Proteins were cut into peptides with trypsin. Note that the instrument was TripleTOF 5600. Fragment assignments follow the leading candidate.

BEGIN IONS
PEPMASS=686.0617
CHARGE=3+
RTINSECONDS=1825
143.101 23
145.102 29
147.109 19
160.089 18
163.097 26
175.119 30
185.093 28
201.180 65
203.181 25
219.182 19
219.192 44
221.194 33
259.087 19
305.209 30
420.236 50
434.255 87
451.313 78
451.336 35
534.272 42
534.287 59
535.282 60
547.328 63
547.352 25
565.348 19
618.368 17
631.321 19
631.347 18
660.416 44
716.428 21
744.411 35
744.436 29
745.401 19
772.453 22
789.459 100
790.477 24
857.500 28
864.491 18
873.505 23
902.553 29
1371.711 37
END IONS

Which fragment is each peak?
434.255,b1
451.313,y1
660.416,b3
772.453,y4
789.459,b4
873.505,y5
902.553,b5

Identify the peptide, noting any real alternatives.
(+304.21)-EILEIPSPTGYTK(+304.21) 0.99

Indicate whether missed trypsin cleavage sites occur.
None.

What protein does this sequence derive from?
Glucanase (TEU_08660, A0A097QV84), residues 10 to 22.

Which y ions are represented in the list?
y1, y4 and y5.

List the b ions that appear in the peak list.
b1, b3, b4 and b5.